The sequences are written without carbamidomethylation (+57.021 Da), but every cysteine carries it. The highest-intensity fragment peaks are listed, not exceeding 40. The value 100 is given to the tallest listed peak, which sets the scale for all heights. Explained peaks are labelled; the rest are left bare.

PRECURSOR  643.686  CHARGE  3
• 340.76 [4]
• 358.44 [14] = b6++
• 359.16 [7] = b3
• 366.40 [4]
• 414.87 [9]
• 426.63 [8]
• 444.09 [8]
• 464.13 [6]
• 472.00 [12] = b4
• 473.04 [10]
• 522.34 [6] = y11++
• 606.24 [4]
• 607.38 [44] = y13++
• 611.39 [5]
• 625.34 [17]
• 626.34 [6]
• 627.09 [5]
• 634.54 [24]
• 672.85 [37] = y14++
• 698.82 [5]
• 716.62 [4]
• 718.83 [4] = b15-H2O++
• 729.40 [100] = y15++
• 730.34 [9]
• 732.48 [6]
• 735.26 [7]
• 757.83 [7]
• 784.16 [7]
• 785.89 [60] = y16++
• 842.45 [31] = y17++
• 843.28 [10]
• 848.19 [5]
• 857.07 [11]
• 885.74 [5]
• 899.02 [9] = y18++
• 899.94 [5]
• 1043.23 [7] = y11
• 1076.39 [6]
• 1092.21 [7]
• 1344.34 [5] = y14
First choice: MNLIIMGLPGAGKGTQAEK
Posterior probability: 90%
Chemical formula: C83H145N23O25S2 | Share of listed intensity explained: 62% | Protein match: Adenylate kinase (adk, A0A2T5IP74) | Species: Trichococcus patagoniensis | Neutral mass: 1928.036 Da | Residues whose order the peaks leave open: G7-L8, P9-K19

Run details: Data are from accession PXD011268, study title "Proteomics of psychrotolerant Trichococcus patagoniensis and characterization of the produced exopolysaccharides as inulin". Sample origin: Trichococcus patagoniensis. Conditions of this sample: strain: DSM 18806T; material: cells; treatment: growth at 0 °C; extract: French press lysate, in-gel tryptic digest; fraction: gel slice d. The proteins underwent trypsin digestion. Instrument: LTQ Orbitrap, CID. Fragment tolerance: 0.5 m/z.